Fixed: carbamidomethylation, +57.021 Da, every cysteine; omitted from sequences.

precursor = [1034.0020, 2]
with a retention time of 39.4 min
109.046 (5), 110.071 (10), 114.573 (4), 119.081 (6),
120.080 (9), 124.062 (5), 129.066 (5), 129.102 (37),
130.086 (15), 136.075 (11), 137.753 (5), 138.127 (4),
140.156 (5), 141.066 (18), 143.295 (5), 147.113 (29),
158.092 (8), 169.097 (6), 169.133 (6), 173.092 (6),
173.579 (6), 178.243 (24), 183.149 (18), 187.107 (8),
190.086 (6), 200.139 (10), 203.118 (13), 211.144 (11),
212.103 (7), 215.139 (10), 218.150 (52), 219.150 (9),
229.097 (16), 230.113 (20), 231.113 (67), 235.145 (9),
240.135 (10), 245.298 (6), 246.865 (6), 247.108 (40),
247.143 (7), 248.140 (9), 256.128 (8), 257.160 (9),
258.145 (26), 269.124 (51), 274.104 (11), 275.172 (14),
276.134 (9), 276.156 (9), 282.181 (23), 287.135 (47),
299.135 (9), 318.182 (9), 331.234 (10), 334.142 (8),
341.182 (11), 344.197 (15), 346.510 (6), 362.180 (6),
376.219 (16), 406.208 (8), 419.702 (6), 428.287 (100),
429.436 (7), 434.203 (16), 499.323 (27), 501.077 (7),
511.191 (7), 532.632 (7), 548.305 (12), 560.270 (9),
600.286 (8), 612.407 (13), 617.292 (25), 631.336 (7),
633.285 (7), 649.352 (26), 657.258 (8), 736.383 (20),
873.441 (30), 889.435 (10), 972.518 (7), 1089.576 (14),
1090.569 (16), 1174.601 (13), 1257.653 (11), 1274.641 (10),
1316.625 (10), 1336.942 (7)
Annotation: 147.11 y(1) | 275.17 y(2) | 376.22 y(3) | 548.31 y(5) | 649.35 y(6) | 736.38 y(7) | 873.44 y(8) | 972.52 y(9) | 1174.60 y(11) | 190.09 b(1) | 247.11 b(2) | 633.29 b(6) | 129.10 y(1)-H2O | 130.09 y(1)-NH3 | 257.16 y(2)-H2O | 258.15 y(2)-NH3 | 631.34 y(6)-H2O | 229.10 b(2)-H2O | 274.10 int TDG | 110.07 imm(H) | 120.08 imm(F)
Peptide call: (+42.01)-FGITDGLM(+15.99)TTVHSTTATQK (good, 90%)
Mods: acetylation on the N-terminus and oxidation on M8
Chemical formula: C88H143N23O32S
Theoretical neutral mass: 2065.9990 Da
Error: -4.6 ppm
Matched intensity: 28%
Backbone bonds with an ion: 12 of 18
Precursor neutral mass: 2065.989 Da
Residues the ladder does not order: I3-G6, L7-M8, T15-A16

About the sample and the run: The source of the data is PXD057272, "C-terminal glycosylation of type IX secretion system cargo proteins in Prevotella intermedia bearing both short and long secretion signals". Sampled organism(s): Prevotella intermedia ATCC 25611 = DSM 20706. Proteins were subjected to digestion with trypsin. Data were collected on Orbitrap Fusion Lumos.